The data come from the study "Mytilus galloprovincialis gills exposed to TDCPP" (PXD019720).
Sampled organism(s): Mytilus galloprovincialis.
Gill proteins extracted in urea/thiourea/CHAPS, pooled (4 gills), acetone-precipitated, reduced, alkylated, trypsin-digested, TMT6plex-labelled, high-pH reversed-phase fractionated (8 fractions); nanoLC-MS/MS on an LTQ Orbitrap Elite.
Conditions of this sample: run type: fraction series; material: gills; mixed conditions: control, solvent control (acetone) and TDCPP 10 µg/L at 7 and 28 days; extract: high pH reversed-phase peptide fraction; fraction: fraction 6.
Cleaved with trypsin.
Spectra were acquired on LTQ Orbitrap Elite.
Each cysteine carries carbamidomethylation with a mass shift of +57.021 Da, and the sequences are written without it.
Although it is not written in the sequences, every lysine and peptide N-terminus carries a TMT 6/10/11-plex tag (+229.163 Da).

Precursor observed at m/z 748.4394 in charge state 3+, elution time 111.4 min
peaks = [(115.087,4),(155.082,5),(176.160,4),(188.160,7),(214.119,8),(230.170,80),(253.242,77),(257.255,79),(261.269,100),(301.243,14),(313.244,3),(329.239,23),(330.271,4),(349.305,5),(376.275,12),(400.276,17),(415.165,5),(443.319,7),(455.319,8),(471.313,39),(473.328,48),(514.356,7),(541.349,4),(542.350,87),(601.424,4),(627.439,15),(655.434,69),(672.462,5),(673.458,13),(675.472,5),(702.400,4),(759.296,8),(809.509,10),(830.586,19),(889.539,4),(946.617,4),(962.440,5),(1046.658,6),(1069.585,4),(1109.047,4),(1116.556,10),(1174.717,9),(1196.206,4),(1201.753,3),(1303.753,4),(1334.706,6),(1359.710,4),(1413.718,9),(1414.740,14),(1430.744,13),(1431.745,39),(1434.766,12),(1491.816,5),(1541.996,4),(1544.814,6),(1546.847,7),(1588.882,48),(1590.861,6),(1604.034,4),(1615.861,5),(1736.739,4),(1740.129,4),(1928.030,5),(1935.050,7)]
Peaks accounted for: 376.275 is y1, 473.328 is y2, 830.586 is y3, 1046.658 is y5, 1174.717 is y6, 1303.753 is y7, 1491.816 is y9, 1588.882 is y10, 329.239 is b1, 400.276 is b2, 471.313 is b3, 542.350 is b4, 655.434 is b5, 809.509 is b7, 1069.585 is b9, 1413.718 is b12, 455.319 is y2-H2O, 301.243 is a1, 443.319 is a3, 514.356 is a4, 627.439 is a5, 155.082 is PG internal, 214.119 is AAA internal, 415.165 is PGME internal, 702.400 is QTDK internal, 230.170 is cleaved tag
Rank 1: VAAALPGMEQTDKPK
Probability correct: 0.99
Next best: -
Calculated mass: 2242.2964 Da; Mass error: -0.0 ppm; Matched intensity: 53%; Cleavages seen: 13 of 14; Protein match: Ras-related protein Rab-6A (MGAL_10B019254, A0A8B6CTB8); Residues: 687-701; Measured neutral mass: 2242.296 Da; Order taken from the database: T11-D12